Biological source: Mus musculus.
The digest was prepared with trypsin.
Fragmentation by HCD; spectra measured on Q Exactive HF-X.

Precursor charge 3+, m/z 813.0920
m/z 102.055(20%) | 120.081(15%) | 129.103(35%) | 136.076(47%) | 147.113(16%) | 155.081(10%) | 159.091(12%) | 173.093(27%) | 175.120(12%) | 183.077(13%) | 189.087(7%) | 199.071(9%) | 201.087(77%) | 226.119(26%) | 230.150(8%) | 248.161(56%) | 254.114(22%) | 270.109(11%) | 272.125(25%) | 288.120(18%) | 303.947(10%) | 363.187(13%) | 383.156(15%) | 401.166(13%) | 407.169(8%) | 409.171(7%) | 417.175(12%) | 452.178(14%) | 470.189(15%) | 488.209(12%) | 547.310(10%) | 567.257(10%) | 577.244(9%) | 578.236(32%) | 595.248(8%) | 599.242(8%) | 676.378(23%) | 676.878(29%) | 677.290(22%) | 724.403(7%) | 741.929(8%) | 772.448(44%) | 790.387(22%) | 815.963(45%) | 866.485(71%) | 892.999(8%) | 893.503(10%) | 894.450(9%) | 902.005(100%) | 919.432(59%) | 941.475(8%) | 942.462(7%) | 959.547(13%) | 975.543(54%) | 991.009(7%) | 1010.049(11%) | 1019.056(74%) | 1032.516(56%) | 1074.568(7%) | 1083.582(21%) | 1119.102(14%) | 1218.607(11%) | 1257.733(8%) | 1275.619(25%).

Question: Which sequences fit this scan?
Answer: {"EAAESFATSPLSYRPVAIALDTK": "99%"}

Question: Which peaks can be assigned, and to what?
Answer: y17++ = 902.005; b2 = 201.087; y19++ = 1019.056; y16++ = 866.485; y2 = 248.161; y18++ = 975.543; imm(Y) = 136.076; y15++ = 815.963; y14++ = 772.448; y1-H2O = 129.103; a2 = 173.093; b3 = 272.125; b3-H2O = 254.114; y20++ = 1083.582; a1 = 102.055; AES internal = 288.120; y1 = 147.113; b4-H2O = 383.156; b5-H2O = 470.189; imm(F) = 120.081; y21++ = 1119.102; y3 = 363.187; b2-H2O = 183.077; b4 = 401.166; AES-H2O internal = 270.109; y19-H2O++ = 1010.049; y5 = 547.310; y17-H2O++ iso1 = 893.503; y17-H2O++ = 892.999; y2-H2O = 230.150; y20-H2O++ = 1074.568
Further peaks fit a co-eluting peptide: TSYGWIEIVGC[Carbamidomethyl]ADR [z=2] - y1 = 175.120; b2 = 189.087; b4 = 409.171; y5 = 578.236; b5 = 595.248; y7 = 790.387; y8 = 919.432; y9 = 1032.516; y11 = 1275.619